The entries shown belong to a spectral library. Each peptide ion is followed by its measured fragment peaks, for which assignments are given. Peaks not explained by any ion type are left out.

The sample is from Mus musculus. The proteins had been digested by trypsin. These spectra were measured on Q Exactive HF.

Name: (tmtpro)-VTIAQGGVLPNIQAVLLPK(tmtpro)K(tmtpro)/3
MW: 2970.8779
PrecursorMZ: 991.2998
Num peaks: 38
184.108 4 internal PN-CO
200.103 6 internal AQ
212.103 32 internal PN
299.171 5 internal QAV
305.214 10 whole tag
313.187 4 internal IAQ
325.187 22 internal LPN
376.288 8 a1
404.283 27 b1
451.320 18 y1
453.245 16 internal PNIQ
487.320 3 b2-H2O
490.841 13 y3 2+
505.330 20 b2
524.283 13 internal PNIQA
530.362 8 internal PK(tmtpro)
547.383 6 y4 2+
590.420 5 a3
600.404 6 b3-H2O
603.926 4 y5 2+
618.415 28 b3
623.351 6 internal PNIQAV
689.452 26 b4
817.511 21 b5
874.532 8 b6
883.623 5 y2
931.554 40 b7
980.675 100 y3
1002.627 10 a8
1030.622 52 b8
1093.759 23 y4
1115.711 3 a9
1143.706 62 b9
1206.843 13 y5
1305.911 7 y6
1354.803 3 b11
1376.949 7 y7
1505.005 4 y8
Posterior probability: 99%

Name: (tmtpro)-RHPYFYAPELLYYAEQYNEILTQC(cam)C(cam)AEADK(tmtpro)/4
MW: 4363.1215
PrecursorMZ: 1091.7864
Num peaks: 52
136.076 52 immonium Y
201.087 8 internal AE
226.082 6 internal NE-H2O
227.102 6 internal PE
230.113 7 internal TQ
235.108 6 internal YA
240.098 6 internal EQ-H2O
244.093 12 internal NE
258.108 6 internal EQ
278.113 9 internal YN
305.214 10 whole tag
321.068 6 internal C(cam)C(cam)
327.134 6 internal YY
329.145 6 internal AEQ
340.186 8 internal PEL
357.176 6 internal NEI
392.105 6 internal C(cam)C(cam)A
407.156 11 internal YNE
451.320 66 y1
461.316 10 b1
503.283 6 b5 2+
566.347 47 y2
584.815 12 b6 2+
598.374 9 b2
620.333 24 b7 2+
637.384 52 y3
733.381 60 b9 2+
748.416 7 y4-H2O
766.427 31 y4
789.924 84 b10 2+
837.464 24 y5
846.466 100 b11 2+
918.118 5 b19 3+
918.452 11 b19 3+ 13C
927.997 61 b12 2+
997.495 18 y6
1009.529 26 b13 2+
1045.048 17 b14 2+
1109.569 17 b15 2+
1157.526 22 y7
1168.623 8 b6
1173.599 18 b16 2+
1211.666 9 a7
1239.660 22 b7
1268.559 7 y8-NH3
1285.585 9 y8
1312.151 5 b18 2+
1376.673 10 b19 2+
1386.632 16 y9
1465.757 6 b9
1499.718 8 y10
1691.925 7 b11
Posterior probability: 99%